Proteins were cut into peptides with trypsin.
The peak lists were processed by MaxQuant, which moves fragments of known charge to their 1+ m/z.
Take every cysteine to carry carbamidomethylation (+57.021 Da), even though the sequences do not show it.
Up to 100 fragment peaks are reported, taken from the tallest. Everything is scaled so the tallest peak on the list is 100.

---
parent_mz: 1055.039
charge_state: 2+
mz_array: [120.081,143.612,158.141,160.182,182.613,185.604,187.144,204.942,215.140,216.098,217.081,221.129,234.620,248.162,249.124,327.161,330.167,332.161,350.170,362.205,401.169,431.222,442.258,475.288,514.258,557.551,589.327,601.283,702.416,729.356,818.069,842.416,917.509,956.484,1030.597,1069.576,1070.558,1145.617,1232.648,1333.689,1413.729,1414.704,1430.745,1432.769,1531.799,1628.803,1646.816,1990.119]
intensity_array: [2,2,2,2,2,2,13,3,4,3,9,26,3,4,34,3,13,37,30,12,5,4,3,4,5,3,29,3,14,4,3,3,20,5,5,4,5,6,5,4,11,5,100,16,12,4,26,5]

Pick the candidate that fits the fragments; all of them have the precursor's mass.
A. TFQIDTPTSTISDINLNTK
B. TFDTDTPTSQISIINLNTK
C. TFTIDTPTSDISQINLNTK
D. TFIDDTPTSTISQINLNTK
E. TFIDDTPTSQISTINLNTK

C, which is TFTIDTPTSDISQINLNTK. Matching b and y ions: 6 for A, 6 for B, 15 for C, 8 for D and 6 for E.

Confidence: very high, 99%
Peak labels: 120.081 -> immonium F, 187.144 -> int TI-CO, 215.140 -> int TI, 216.098 -> int SQ, 217.081 -> int DT, 221.129 -> a2+, 248.162 -> y2+, 249.124 -> b2+, 330.167 -> int TID, 332.161 -> b3-H2O+, 350.170 -> b3+, 362.205 -> y3+, 401.169 -> int PTSD, 475.288 -> y4+, 589.327 -> y5+, 601.283 -> int PTSDIS, 702.416 -> y6+, 917.509 -> y8+, 1030.597 -> y9+, 1145.617 -> y10+, 1232.648 -> y11+, 1333.689 -> y12+, 1413.729 -> y13-NH3+, 1430.745 -> y13+, 1531.799 -> y14+, 1628.803 -> y15-H2O+, 1646.816 -> y15+